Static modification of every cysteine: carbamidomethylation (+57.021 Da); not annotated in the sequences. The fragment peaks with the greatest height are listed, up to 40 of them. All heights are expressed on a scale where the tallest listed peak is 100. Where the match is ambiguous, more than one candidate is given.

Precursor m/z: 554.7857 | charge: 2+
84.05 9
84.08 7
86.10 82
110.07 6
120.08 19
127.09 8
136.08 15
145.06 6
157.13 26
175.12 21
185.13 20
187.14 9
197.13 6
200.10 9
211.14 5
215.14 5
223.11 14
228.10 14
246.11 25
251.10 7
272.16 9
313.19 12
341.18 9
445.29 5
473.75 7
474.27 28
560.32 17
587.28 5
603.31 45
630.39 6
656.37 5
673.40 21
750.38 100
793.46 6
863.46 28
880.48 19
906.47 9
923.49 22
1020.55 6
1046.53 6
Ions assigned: [(175.12, "y1+"), (474.27, "y4+"), (603.31, "y5+"), (750.38, "y6+"), (863.46, "y7+"), (145.06, "b2+"), (246.11, "b3+"), (473.75, "y8-H2O++"), (228.10, "b3-H2O+"), (341.18, "b4-H2O+"), (187.14, "TL-CO internal"), (197.13, "TL-H2O internal"), (215.14, "TL internal"), (272.16, "GTL internal"), (84.05, "imm E-H2O"), (86.10, "imm L/I"), (120.08, "imm F")]
Peptide matches:
  SGTLFEGIER: 0.99
Theoretical neutral mass: 1107.5560 Da | Mass error: +0.7 ppm | Matched intensity: 62% | Bonds covered: 6 of 9 | Stretches of unproven order: S1-G2, G7-E9

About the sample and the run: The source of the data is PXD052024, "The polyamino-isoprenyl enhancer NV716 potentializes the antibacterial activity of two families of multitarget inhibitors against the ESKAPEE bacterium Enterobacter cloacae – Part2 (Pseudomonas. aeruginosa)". The sample comes from Pseudomonas aeruginosa BWHPSA046. Sample details: strain: PAO1; material: total cell lysate; extract: streptavidin enrichment of desthiobiotin-clicked proteins. Cleavage enzyme: trypsin. Acquired on Q Exactive Plus. Where isotope peaks gave a fragment's charge, it was converted to its singly charged m/z.